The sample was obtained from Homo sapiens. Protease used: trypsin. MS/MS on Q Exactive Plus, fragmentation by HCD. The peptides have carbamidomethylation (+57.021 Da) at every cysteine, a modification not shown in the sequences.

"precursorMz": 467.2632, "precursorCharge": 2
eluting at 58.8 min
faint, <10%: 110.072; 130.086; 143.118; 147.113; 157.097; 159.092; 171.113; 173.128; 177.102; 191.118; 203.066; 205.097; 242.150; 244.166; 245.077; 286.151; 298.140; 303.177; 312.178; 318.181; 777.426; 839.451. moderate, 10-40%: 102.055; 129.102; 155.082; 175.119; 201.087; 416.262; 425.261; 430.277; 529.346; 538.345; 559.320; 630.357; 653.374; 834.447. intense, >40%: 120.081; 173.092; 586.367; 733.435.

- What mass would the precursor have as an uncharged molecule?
  932.512 Da, which is the difference m/z − 1.00728 multiplied by 2.

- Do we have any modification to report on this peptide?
  No modification to report.

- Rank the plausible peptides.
  AEFGLLQR, probability 0.99

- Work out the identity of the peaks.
  102.055	imm E
120.081	imm F
143.118	int GL-CO
171.113	int GL
173.092	a2
175.119	y1
177.102	int FG-CO
201.087	b2
205.097	int FG
242.150	int LQ
286.151	y2-NH3
303.177	y2
318.181	int FGL
416.262	y3
529.346	y4
586.367	y5
733.435	y6
Apparently also in the isolation window: ISDEDWDIIHR [z=3] - y2 312.178, y3 425.261, y4 538.345, y5 653.374, y6 839.451